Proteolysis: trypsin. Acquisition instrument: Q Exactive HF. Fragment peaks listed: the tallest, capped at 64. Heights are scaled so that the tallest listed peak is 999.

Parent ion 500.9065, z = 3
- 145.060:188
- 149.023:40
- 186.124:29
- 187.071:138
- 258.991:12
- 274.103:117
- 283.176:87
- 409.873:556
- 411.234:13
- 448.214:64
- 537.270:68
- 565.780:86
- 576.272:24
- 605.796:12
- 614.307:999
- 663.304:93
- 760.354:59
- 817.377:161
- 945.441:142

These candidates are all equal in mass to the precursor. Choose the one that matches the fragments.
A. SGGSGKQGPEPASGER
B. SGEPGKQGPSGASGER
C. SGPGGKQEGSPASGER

B, sequence SGEPGKQGPSGASGER. A count of matched b and y ions gives 2 for A, 11 for B and 3 for C.

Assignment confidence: high, 99%
Fragment matches:
145.060	b2
186.124	internal-GK
187.071	internal-GE
274.103	b3
283.176	internal-PGK
409.873	y13^3
411.234	internal-PGKQ
448.214	y4
537.270	y11^2
565.780	y12^2
576.272	y6
605.796	y13-NH3^2
614.307	y13^2
663.304	y7
760.354	y8
817.377	y9
945.441	y10